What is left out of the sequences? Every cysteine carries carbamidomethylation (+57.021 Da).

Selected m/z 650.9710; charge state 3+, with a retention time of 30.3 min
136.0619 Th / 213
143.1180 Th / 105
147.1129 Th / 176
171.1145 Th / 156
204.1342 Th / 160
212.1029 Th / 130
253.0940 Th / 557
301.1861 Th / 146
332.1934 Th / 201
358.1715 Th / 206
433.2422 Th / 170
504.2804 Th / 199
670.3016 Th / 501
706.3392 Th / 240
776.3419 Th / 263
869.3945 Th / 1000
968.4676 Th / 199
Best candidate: LGTQANNM[Oxidation]HVYSDATGQK
Est. probability: 99%
Chemical formula: C80H127N25O30S; Monoisotopic mass: 1949.8901 Da; Mass error: +0.5 ppm; Matched intensity: 63%; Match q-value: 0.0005; Measured neutral mass: 1949.891 Da
Annotated peaks:
147.1129 → y1
332.1934 → y3
433.2422 → y4
504.2804 → y5
706.3392 → y7
869.3945 → y8
968.4676 → y9
776.3419 → y14(2+)
171.1145 → b2
143.1180 → a2
358.1715 → internal GTQA

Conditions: The origin of the sample is Klebsiella pneumoniae. Sample conditions: extract: phosphopeptide enrichment. enzyme=trypsin. Spectra from TripleTOF 5600.